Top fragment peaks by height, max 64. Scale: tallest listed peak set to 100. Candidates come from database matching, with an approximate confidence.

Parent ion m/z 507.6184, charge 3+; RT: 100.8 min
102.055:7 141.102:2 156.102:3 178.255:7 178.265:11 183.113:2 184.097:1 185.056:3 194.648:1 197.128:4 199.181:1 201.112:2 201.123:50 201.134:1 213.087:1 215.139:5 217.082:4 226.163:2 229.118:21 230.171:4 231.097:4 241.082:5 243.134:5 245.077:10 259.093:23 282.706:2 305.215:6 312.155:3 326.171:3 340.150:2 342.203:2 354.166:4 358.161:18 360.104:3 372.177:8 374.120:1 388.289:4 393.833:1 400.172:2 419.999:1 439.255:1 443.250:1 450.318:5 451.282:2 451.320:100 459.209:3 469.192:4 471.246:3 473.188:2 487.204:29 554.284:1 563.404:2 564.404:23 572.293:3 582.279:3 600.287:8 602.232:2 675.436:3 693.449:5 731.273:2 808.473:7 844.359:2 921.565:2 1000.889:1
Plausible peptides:
- DIEEIIDELK(tmtpro) [0.99]
Modifications: a TMTpro tag on K10 | Calculated mass: 1519.8306 Da | Mass error: +1.8 ppm | Explained intensity: 82% | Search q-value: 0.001 | Protein: NADH dehydrogenase [ubiquinone] flavoprotein 2, mitochondrial (Ndufv2, Q9D6J6) | Residues: 199-208 | Order not shown by the fragments: D1-I2
Peak assignments: y1 at 451.320, y1++ at 226.163, y2 at 564.404, y2++ at 282.706, y3 at 693.449, y4 at 808.473, y5 at 921.565, b2 at 229.118, b3 at 358.161, b4 at 487.204, b5 at 600.287, y3-H2O at 675.436, b3-H2O at 340.150, b4-H2O at 469.192, b5-H2O at 582.279, a2 at 201.123, a4 at 459.209, a5 at 572.293, internal IE-CO at 215.139, internal DE-CO at 217.082, internal EE-CO at 231.097, internal EE-H2O at 241.082, internal IE at 243.134, internal DE at 245.077, internal EE at 259.093, internal IID at 342.203, internal IEE-H2O at 354.166, internal IEE at 372.177, internal EIID at 471.246, imm. E at 102.055, tag ion at 305.215

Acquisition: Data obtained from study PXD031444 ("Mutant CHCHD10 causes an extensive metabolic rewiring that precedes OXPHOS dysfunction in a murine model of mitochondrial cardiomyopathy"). Material from Mus musculus was analysed. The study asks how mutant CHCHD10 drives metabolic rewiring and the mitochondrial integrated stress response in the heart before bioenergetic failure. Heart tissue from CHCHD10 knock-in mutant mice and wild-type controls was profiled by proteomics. The protease here was trypsin. Data were collected with HCD fragmentation on Orbitrap Fusion Lumos.